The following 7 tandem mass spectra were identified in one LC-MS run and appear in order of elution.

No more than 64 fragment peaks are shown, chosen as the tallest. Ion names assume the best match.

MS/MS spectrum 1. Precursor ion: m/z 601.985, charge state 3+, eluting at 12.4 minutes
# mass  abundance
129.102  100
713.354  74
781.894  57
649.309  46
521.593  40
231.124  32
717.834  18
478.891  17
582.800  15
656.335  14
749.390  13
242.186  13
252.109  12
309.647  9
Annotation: 749.390 [y6] | 582.800 [y10^2+] | 656.335 [y11^2+ +F] | 713.354 [y12^2+ +N] | 781.894 [y13^2+ +H] | 521.593 [y13^3+] | 242.186 [b2 +LK] | 129.102 [y1-H2O] | 252.109 [int HN]
What it could be:
1. LKHNFGMARPEGYRK - 90%
Monoisotopic mass: 1802.9362 Da; Protein: Acetyl-coenzyme A carboxylase carboxyl transferase subunit alpha (accA, B8H2N7); Residues whose order the peaks leave open: L1-K2, G6-R9, P10-K15

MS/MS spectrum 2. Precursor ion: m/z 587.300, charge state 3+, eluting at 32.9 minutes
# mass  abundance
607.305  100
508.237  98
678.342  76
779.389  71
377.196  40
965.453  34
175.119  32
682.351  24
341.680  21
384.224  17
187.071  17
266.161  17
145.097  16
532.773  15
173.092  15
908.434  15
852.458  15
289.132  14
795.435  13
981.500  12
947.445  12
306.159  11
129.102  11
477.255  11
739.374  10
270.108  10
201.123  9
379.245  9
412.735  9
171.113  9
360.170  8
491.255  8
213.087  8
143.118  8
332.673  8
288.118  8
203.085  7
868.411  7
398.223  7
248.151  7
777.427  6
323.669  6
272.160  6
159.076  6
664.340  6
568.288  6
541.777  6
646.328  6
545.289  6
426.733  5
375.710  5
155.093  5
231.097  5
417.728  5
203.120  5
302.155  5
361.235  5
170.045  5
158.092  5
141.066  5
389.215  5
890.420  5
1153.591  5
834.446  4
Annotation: 175.119 [y1 +R] | 306.159 [y2 +M] | 377.196 [y3 +A] | 508.237 [y4 +M] | 607.305 [y5 +V] | 678.342 [y6 +A] | 779.389 [y7 +T] | 908.434 [y8 +E] | 965.453 [y9 +G] | 266.161 [b2 +HK] | 379.245 [b3 +L] | 682.351 [b6 +TSD] | 341.680 [b6^2+] | 795.435 [b7 +L] | 398.223 [b7^2+] | 852.458 [b8 +G] | 426.733 [b8^2+] | 981.500 [b9 +E] | 491.255 [b9^2+] | 541.777 [b10^2+ +T] | 1153.591 [b11 +A] | 158.092 [y1-NH3] | 289.132 [y2-NH3] | 360.170 [y3-NH3] | 890.420 [y8-H2O] | 947.445 [y9-H2O] | 248.151 [b2-H2O] | 361.235 [b3-H2O] | 664.340 [b6-H2O] | 332.673 [b6-H2O^2+] | 777.427 [b7-H2O] | 389.215 [b7-H2O^2+] | 834.446 [b8-H2O] | 417.728 [b8-H2O^2+] | 532.773 [b10-H2O^2+] | 568.288 [b11-H2O^2+] | 143.118 [int LG-CO] | 145.097 [int TA-CO] | 159.076 [int GE-CO] | 171.113 [int LG] | 173.092 [int TA] | 187.071 [int GE] | 203.085 [int MA] | 213.087 [int ET-H2O] | 231.097 [int ET] | 270.108 [int GET-H2O] | 272.160 [int TAV] | 288.118 [int GET] | 302.155 [int AVM]
What it could be:
1. HKLTSDLGETAVMAMR - 99%
Monoisotopic mass: 1758.8757 Da; Protein: beta-glucosidase (CCNA_03149, A0A0H3CBJ4); Residues whose order the peaks leave open: H1-K2, T4-D6

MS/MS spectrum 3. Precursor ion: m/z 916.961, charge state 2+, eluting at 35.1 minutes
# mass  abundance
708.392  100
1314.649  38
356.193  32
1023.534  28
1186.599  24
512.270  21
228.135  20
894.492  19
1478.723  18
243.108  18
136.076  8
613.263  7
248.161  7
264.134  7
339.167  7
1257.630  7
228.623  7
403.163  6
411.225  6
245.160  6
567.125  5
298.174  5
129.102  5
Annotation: 248.161 [y2 +TK] | 411.225 [y3 +Y] | 512.270 [y4 +T] | 708.392 [y6 +PV] | 894.492 [y8 +SV] | 1023.534 [y9 +E] | 1186.599 [y10 +Y] | 1257.630 [y11 +A] | 1314.649 [y12 +G] | 228.135 [b2 +LN] | 356.193 [b3 +Q] | 129.102 [y1-H2O] | 339.167 [b3-NH3] | 243.108 [int NQ] | 298.174 [int PVT] | 136.076 [immonium Y]
What it could be:
1. LNQYGAYESVPVTYTK - 99%
Monoisotopic mass: 1831.8992 Da; Protein: Regulatory protein FlaEY (flaEY, P15345); Residues whose order the peaks leave open: L1-N2, S9-V10, P11-V12, T15-K16

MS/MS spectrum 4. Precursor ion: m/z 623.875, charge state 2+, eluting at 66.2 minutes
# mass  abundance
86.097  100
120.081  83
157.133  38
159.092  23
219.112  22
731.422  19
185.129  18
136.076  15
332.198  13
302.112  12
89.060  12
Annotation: 731.422 [y7] | 185.129 [b2 +LA] | 332.198 [b3 +F] | 157.133 [a2] | 219.112 [int AF] | 86.097 [immonium L/I] | 120.081 [immonium F]
What it could be:
1. LAFALADLTAIK - 90%
Monoisotopic mass: 1245.7333 Da; Protein: MerR-family transcriptional regulator (CCNA_01434, A0A0H3C832); Residues whose order the peaks leave open: L1-A2, A4-L5, A6-K12

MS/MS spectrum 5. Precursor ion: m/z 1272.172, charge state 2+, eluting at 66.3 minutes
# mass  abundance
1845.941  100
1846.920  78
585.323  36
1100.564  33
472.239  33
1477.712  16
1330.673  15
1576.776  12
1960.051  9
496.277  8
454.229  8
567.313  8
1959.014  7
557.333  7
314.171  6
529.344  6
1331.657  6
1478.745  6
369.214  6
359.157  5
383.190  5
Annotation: 529.344 [y5] | 1100.564 [y11] | 1330.673 [y13 +TE] | 1477.712 [y14 +F] | 1576.776 [y15 +V] | 1845.941 [y18 +PTA] | 1959.014 [y19 +L] | 472.239 [b5] | 585.323 [b6 +I] | 454.229 [b5-H2O] | 567.313 [b6-H2O] | 314.171 [int AEI] | 359.157 [int ASAE] | 369.214 [int PTAV]
What it could be:
1. IASAEILPTAVFTEPNTGSDLGALR - 90%
Monoisotopic mass: 2542.3279 Da; Protein: Acyl-CoA dehydrogenase (CCNA_03184, A0A0H3CAZ0); Residues whose order the peaks leave open: I1-E5, P8-A10, T13-E14, P15-D20, L21-R25

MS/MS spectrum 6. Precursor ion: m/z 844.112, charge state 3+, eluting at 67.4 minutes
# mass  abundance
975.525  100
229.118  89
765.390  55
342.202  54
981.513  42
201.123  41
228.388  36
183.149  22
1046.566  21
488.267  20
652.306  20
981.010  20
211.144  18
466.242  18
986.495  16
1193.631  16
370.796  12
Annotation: 466.242 [y3 +YQR] | 652.306 [y5 +AD] | 765.390 [y6 +I] | 975.525 [y8 +PL] | 488.267 [y8^2+] | 1046.566 [y9 +A] | 1193.631 [y10 +F] | 981.010 [y17^2+] | 229.118 [b2 +VE] | 342.202 [b3 +I] | 201.123 [a2] | 183.149 [int PL-CO] | 211.144 [int PL] | 981.513 [y17^2+ iso1]
What it could be:
1. VEIIDPQADKDLFAPLIADYQR - 90%
Monoisotopic mass: 2529.3115 Da; Protein: NADP-dependent malic enzyme (CCNA_02704, A0A0H3CCV7); Residues whose order the peaks leave open: V1-E2, I4-D5, P6-L12, P15-L16, A18-D19, Y20-R22

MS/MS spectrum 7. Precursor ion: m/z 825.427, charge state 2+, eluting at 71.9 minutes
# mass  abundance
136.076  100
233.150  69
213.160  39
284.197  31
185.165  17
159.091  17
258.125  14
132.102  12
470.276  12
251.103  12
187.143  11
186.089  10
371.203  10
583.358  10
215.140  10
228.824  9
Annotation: 132.102 [y1 +I] | 233.150 [y2 +T] | 213.160 [b2 +IV] | 284.197 [b3 +A] | 470.276 [b4 +W] | 583.358 [b5 +L] | 215.140 [y2-H2O] | 185.165 [a2] | 186.089 [int GQ] | 258.125 [int AW] | 136.076 [immonium Y] | 159.091 [immonium W]
What it could be:
1. IVAWLEGQEIDYTI - 90%
Monoisotopic mass: 1648.8348 Da; Protein: Multifunctional fusion protein (cysC, A0A0H3C9Q7); Residues whose order the peaks leave open: I1-V2, E6-Y12

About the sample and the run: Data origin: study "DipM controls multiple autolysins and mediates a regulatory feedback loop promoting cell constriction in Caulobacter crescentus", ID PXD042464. Sample species: Caulobacter vibrioides. The sample: strain: NA1000 derivative; material: cells; extract: anti-FLAG co-immunoprecipitation after formaldehyde crosslinking. The protease used was trypsin. Peptides were fragmented with HCD and the spectra were recorded on Q Exactive Plus.